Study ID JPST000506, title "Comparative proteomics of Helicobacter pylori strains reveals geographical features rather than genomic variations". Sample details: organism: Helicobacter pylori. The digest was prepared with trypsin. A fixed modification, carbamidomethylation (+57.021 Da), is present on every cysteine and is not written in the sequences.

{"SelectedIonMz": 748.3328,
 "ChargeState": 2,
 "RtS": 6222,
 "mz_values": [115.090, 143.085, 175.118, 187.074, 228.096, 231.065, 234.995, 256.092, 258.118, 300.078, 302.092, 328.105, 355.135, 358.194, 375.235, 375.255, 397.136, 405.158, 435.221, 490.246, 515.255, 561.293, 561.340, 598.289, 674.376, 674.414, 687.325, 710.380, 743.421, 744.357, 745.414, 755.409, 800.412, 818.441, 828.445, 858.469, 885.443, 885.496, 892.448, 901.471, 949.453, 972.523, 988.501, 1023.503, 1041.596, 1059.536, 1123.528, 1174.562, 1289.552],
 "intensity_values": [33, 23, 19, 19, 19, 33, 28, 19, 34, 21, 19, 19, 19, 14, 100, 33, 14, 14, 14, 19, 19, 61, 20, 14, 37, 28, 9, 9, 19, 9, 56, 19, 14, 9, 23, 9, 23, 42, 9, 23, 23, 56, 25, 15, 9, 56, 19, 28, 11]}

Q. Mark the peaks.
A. 175.118 [y1+], 375.235 [y3+], 561.293 [y5+], 674.376 [y6+], 745.414 [y7+], 892.448 [y8+], 1123.528 [y11+], 828.445 [y8-CH4SO+], 1059.536 [y11-CH4SO+], 1174.562 [y12-CH4SO+]

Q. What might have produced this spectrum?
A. AADDSSGM(ox)AIADSLR [high, 99%]

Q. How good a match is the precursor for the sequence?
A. Theoretical m/z 748.3383; mass error -7.3 ppm.

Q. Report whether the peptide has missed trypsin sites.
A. None were missed.